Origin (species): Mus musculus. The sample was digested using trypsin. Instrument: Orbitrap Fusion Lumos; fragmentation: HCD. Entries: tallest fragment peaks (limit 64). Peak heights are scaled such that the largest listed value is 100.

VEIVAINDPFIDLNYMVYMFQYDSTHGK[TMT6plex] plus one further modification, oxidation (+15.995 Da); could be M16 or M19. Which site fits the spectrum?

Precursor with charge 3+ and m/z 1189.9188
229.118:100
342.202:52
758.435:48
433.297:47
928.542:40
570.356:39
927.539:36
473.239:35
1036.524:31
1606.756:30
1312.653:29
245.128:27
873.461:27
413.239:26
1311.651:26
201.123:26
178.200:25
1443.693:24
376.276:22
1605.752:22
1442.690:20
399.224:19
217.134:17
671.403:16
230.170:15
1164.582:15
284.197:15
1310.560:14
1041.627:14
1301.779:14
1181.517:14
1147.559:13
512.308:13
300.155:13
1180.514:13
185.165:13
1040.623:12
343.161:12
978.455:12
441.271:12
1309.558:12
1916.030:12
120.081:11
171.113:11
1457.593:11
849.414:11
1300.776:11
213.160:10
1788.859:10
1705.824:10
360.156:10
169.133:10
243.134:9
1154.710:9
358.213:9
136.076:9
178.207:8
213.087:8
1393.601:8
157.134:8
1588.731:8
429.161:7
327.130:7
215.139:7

Judged by y(10) at 1442.690 and y(11) at 1605.752, the fit is to M16 and not to M19. The peptide is VEIVAINDPFIDLNYM[Oxidation]VYMFQYDSTHGK[TMT6plex], with the modification on M16.

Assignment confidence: 95%
Assigned peaks: 229.118 b(2), 342.202 b(3), 758.435 y(5), 433.297 y(2), 570.356 y(3), 473.239 internal-DPFI, 1036.524 y(7), 1606.756 y(11) isotope, 1312.653 y(9) isotope, 245.128 internal-PF, 873.461 y(6), 413.239 internal-EIVA, 1311.651 y(9), 201.123 a(2), 1443.693 y(10) isotope, 376.276 y(1), 1605.752 y(11), 1442.690 y(10), 217.134 internal-PF-CO, 671.403 y(4), 230.170 intact tag, 1164.582 y(8), 284.197 internal-IVA, 1147.559 y(8)-NH3, 512.308 b(5), 185.165 internal-IV-CO, 343.161 internal-IND, 441.271 b(4), 120.081 F immonium, 171.113 internal-VA, 213.160 internal-IV, 360.156 internal-DPF, 243.134 internal-EI, 358.213 internal-PFI, 136.076 Y immonium, 213.087 internal-DP, 1588.731 y(11)-NH3, 327.130 internal-NDP, 215.139 internal-EI-CO